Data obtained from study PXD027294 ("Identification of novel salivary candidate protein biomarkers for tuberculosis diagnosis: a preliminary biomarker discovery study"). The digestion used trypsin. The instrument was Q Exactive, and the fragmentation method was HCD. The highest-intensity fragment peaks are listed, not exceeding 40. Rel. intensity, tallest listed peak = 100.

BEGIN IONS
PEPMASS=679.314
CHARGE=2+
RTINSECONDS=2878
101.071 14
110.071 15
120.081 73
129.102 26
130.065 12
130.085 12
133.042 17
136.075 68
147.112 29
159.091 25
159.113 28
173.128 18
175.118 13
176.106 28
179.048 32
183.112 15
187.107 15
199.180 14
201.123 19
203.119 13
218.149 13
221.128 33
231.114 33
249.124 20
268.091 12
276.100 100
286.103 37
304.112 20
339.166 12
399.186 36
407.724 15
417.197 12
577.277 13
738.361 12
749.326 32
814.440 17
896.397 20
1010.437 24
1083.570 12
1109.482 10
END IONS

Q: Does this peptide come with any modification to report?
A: No modification to report.

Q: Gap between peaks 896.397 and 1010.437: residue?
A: The distance between the peaks is 114.040, which fits the residue mass of asparagine (N), 114.043.

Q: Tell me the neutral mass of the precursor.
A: (m/z − 1.00728) × 2 = 1356.613 Da.

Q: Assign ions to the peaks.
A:
147.112 → y1
218.149 → y2
577.277 → y5
749.326 → y7
896.397 → y8
1010.437 → y9
249.124 → b2
129.102 → y1-H2O
130.085 → y1-NH3
201.123 → y2-NH3
231.114 → b2-H2O
221.128 → a2
120.081 → imm(F)

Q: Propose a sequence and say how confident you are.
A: FTVNFGDTEEAK
Chance of being right: 0.99
Lower-ranked matches: none close

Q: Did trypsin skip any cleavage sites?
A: No.

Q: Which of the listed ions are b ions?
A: b2.

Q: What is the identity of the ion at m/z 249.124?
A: The m/z 249.124 peak is b2, meaning the first 2 residues (FT), charge 1+.